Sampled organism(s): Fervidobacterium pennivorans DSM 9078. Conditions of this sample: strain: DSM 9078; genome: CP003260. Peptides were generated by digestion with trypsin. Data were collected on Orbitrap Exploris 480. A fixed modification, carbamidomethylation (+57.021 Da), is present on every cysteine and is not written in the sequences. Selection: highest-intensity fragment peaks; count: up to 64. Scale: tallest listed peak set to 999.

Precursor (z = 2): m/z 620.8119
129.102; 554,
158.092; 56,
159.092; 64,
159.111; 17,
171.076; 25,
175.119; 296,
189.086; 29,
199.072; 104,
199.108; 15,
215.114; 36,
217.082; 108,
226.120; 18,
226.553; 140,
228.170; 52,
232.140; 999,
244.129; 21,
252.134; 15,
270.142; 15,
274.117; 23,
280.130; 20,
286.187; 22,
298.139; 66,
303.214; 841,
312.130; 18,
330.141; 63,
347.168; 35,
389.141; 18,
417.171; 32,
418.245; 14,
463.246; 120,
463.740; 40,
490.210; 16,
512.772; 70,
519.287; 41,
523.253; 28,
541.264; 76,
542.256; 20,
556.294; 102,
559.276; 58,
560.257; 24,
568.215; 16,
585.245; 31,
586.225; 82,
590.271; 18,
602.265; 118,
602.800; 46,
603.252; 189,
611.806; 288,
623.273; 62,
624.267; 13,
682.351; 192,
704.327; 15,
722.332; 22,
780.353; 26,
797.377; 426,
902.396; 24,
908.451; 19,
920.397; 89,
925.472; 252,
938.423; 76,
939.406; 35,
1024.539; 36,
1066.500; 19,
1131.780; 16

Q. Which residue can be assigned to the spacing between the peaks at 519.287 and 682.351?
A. The gap is 163.064, which matches tyrosine (Y), residue mass 163.063.

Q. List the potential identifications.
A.
1. ESVKDYTDKR (0.99)

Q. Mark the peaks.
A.
y2	303.21
y6	797.38
y1	175.12
precursor-H2O^2	611.81
y7	925.47
y5	682.35
y7^2	463.25
b2	217.08
b2-H2O	199.07
y9^2	556.29
b8-H2O	920.40
b8	938.42
b5-H2O	541.26
y8^2	512.77
b3-H2O	298.14
b5	559.28
y1-NH3	158.09
int(VK)	228.17
y4	519.29
y8	1024.54
a2	189.09
y6-NH3	780.35
b6	722.33
y2-NH3	286.19
int(KD)	244.13
b5-NH3	542.26
b9	1066.50
y7-NH3	908.45
b6-H2O	704.33
y3	418.25

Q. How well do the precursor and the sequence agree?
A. The calculated m/z comes out at 620.8120, for an error of -0.2 ppm.

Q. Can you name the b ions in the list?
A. b2, b5, b6, b8 and b9.

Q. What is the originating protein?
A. Phenylalanine--tRNA ligase beta subunit (pheT, H9UCZ5), residues 590 to 599.